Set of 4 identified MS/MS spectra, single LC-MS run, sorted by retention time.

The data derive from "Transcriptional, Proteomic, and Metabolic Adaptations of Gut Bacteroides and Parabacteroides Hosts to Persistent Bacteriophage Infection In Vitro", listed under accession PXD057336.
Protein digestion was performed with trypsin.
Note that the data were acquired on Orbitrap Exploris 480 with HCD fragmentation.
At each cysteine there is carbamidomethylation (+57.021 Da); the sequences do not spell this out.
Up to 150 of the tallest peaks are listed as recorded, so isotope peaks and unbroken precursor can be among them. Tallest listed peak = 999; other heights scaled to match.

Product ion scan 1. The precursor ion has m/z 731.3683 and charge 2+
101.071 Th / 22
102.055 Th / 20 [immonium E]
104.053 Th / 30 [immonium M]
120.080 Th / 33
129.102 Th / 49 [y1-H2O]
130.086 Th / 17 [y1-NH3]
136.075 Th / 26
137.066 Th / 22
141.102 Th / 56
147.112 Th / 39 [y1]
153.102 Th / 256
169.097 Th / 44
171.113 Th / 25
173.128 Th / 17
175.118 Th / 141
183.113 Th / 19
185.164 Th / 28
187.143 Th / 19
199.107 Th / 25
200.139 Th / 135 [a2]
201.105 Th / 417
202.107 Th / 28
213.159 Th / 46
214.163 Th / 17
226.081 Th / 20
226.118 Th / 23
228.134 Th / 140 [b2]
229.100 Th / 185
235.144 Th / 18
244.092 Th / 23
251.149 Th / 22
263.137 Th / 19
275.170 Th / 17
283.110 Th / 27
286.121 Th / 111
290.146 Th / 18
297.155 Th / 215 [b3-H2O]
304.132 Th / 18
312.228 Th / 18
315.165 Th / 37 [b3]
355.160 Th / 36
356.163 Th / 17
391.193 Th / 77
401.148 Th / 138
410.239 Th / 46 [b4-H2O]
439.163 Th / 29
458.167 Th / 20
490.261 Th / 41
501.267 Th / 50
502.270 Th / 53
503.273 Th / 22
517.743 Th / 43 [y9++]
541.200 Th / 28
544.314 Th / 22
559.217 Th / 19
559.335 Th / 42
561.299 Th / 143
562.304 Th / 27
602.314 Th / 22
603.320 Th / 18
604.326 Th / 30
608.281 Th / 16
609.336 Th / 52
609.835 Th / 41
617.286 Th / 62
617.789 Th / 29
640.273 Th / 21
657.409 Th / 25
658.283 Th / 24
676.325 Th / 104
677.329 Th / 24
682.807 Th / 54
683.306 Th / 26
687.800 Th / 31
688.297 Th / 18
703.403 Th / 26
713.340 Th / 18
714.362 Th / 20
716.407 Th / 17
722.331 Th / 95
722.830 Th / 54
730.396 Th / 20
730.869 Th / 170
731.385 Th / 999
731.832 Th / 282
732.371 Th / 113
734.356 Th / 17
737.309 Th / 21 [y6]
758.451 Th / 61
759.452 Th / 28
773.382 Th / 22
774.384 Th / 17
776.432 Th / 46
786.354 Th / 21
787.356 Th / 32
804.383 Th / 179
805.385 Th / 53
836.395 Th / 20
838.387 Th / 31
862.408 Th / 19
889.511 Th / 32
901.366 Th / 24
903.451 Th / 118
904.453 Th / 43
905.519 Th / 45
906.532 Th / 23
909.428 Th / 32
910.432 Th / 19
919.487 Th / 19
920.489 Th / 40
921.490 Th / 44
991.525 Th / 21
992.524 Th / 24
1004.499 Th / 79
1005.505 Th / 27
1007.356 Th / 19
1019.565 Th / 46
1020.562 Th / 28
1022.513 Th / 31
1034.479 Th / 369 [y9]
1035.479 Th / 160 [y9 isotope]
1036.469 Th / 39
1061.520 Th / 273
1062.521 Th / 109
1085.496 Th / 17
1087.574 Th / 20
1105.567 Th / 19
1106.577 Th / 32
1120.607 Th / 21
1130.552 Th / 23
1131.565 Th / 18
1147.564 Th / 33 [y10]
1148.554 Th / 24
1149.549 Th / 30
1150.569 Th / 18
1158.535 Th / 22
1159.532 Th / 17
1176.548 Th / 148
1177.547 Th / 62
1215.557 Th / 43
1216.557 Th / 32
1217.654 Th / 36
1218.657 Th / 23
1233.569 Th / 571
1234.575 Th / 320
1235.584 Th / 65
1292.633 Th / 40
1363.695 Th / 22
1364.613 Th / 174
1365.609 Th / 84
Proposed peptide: NLSIPTVNEEMSK (confidence 98%)
Modified residues: none; Chemical formula: C61H104N16O23S; Monoisotopic mass: 1460.7181 Da; Bonds covered: 5 of 12; Order not shown by the fragments: N1-L2, P5-V7, N8-S12

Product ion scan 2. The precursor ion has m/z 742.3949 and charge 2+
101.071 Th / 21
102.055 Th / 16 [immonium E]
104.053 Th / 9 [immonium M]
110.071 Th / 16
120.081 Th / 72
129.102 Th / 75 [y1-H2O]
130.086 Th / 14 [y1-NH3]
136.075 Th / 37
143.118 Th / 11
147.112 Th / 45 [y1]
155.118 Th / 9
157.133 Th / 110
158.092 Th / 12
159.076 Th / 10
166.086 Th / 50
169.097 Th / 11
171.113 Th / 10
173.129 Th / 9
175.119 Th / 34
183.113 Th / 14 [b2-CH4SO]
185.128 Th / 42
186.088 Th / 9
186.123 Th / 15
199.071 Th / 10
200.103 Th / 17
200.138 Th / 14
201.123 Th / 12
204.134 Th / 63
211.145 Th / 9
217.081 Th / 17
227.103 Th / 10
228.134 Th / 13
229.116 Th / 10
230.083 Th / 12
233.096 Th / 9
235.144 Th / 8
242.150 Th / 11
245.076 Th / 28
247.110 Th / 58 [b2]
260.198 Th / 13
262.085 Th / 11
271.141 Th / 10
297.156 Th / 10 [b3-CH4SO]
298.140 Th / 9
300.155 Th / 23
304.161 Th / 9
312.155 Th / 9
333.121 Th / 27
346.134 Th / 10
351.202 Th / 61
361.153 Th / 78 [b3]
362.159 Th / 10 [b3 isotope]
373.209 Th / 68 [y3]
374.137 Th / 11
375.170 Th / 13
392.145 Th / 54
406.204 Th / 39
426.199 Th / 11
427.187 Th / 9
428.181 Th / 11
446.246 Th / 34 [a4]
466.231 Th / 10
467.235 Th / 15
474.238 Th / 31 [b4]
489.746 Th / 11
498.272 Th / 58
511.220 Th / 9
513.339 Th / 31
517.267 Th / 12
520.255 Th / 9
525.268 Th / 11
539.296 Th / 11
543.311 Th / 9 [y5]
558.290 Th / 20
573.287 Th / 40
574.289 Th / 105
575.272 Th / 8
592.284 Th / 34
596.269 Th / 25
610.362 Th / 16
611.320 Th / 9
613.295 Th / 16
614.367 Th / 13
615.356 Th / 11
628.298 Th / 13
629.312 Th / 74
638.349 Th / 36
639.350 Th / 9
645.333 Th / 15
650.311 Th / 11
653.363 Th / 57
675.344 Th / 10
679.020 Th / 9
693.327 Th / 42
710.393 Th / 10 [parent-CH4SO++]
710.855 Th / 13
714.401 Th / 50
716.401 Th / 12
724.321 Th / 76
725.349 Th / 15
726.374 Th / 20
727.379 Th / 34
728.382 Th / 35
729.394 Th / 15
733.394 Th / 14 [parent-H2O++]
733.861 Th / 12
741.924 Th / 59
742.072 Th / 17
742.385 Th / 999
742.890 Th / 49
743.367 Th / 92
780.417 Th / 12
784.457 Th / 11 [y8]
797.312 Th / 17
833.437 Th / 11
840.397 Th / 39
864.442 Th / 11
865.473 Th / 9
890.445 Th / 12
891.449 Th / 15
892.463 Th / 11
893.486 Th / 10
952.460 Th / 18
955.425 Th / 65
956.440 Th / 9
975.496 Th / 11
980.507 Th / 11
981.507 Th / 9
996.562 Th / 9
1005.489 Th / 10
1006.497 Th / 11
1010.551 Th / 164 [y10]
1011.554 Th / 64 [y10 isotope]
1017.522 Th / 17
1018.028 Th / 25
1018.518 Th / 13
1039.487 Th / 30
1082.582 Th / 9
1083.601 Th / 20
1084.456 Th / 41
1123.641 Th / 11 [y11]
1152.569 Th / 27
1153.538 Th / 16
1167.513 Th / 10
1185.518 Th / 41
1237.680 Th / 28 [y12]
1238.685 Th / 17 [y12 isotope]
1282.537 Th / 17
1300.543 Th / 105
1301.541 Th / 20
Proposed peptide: VM[+15.9949]NLPEGIAGIPEK (confidence 90%)
Modified residues: oxidation on M2; Chemical formula: C65H110N16O21S; Monoisotopic mass: 1482.7752 Da; Bonds covered: 7 of 13; Order not shown by the fragments: V1-M2, P5-E6, G7-A9, G10-I11, P12-E13
Probably co-isolated: AIDTEDFTWGSSR (2+, m/z 742.84): 175.119: y1, 185.128: b2, 300.155: b3, 406.204: y4, 592.284: y5, 693.327: y6, 840.397: y7, 955.425: y8, 1185.518: y10, 1300.543: y11

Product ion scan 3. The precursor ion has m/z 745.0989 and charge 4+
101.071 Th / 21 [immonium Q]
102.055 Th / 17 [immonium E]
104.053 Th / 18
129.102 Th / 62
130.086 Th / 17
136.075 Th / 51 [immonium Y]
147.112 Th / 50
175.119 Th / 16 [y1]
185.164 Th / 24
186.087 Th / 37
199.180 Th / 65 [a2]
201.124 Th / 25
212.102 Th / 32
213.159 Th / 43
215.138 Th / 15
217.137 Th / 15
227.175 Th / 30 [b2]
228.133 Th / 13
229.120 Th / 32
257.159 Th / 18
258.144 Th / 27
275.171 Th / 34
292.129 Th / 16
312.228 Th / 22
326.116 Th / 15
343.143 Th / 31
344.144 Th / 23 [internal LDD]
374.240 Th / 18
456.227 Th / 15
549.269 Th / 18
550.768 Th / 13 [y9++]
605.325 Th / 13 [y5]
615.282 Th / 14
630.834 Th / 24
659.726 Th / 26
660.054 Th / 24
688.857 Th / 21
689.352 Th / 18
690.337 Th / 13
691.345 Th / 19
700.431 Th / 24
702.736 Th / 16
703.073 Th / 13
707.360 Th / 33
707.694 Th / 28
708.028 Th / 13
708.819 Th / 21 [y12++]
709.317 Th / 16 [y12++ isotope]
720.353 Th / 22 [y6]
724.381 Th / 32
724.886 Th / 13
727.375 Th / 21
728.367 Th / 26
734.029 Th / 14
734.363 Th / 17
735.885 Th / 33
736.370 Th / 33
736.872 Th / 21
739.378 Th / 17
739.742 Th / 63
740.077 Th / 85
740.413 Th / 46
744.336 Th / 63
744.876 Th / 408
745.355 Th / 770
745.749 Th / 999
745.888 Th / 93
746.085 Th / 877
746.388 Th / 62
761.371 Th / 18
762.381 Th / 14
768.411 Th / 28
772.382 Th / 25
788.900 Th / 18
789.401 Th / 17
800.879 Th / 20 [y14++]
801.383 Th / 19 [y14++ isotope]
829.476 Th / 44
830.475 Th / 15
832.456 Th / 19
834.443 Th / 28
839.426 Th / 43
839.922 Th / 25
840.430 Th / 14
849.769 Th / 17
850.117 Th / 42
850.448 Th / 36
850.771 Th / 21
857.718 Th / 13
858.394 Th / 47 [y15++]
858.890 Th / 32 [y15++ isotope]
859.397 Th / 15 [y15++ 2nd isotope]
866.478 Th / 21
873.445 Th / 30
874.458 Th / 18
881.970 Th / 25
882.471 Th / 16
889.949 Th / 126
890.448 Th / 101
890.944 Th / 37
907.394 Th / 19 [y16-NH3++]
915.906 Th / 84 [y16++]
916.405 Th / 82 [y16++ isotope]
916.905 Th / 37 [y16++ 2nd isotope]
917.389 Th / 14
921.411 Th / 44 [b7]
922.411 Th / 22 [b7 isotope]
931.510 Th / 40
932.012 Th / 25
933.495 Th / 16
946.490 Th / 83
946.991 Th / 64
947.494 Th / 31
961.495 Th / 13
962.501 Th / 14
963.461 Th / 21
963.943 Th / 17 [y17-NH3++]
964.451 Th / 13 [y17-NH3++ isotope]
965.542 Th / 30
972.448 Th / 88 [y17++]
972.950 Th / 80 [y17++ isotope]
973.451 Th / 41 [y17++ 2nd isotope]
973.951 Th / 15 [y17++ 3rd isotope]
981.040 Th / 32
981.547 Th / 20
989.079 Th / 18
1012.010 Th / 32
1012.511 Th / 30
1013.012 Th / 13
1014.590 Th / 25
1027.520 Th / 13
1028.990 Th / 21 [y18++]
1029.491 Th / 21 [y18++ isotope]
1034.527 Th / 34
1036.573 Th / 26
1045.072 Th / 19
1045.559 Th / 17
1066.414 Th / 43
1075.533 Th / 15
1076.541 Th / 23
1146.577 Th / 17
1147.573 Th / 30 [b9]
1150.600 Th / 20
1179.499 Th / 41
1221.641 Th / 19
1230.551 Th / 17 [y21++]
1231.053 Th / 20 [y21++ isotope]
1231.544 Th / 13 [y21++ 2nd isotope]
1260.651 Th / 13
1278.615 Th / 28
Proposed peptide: IIYQCNEILDDIANSDHKDDTESIR (confidence 99%)
Modified residues: only the fixed ones; Chemical formula: C124H197N35O48S; Monoisotopic mass: 2976.3771 Da; Bonds covered: 12 of 24; Order not shown by the fragments: Y3-Q4, C5-E7, I12-A13, N14-D16, H17-D19, T21-I24

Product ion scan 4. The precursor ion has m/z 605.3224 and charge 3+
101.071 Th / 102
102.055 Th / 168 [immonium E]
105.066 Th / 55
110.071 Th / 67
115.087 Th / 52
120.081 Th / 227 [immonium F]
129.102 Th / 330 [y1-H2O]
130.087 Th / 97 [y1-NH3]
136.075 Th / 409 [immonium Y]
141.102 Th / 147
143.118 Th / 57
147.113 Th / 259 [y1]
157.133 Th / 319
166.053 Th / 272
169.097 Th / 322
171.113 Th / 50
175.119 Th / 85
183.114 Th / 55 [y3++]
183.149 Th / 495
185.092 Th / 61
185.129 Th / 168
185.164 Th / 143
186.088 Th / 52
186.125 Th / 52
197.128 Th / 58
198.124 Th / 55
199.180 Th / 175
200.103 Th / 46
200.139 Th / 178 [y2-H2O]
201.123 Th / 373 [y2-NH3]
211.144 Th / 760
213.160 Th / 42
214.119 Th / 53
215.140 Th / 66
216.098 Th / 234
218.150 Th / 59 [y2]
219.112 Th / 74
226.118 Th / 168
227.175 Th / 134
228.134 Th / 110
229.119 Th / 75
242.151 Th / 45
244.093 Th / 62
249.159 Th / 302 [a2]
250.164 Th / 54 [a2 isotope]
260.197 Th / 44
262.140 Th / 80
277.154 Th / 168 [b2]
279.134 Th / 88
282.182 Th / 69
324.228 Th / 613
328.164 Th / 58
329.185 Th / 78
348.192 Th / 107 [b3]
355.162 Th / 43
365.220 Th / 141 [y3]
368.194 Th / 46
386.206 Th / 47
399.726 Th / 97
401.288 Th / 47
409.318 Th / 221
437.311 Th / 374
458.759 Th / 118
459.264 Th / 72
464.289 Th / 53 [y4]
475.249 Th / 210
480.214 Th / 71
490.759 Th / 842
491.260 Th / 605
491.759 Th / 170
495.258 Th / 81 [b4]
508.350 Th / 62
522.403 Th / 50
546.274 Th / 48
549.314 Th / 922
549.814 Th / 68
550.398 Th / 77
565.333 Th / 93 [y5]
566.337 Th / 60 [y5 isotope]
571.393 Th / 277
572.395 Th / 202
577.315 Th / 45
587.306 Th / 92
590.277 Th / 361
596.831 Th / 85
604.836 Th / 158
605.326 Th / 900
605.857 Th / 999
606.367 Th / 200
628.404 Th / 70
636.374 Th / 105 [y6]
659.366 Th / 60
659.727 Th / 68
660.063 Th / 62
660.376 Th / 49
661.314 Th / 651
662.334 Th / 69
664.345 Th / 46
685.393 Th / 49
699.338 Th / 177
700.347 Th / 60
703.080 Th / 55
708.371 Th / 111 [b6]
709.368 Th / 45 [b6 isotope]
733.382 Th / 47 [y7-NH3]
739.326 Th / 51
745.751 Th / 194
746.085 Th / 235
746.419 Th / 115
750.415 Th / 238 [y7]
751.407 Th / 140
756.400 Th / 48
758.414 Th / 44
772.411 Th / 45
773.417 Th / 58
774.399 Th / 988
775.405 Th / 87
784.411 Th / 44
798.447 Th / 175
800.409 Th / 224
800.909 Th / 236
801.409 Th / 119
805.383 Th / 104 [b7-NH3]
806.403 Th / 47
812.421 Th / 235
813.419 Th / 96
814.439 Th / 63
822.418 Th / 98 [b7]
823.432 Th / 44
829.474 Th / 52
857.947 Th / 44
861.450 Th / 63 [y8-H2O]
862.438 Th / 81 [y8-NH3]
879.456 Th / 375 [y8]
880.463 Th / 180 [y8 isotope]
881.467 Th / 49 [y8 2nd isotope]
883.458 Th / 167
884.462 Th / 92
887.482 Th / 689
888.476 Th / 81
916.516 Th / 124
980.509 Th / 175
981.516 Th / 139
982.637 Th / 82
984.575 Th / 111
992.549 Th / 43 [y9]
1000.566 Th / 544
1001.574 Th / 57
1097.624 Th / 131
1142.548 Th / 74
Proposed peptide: YLAFVNNIENATVFAK (confidence 99%)
Modified residues: none; Chemical formula: C85H128N20O24; Monoisotopic mass: 1812.9410 Da; Bonds covered: 13 of 15; Order not shown by the fragments: Y1-L2, V5-N6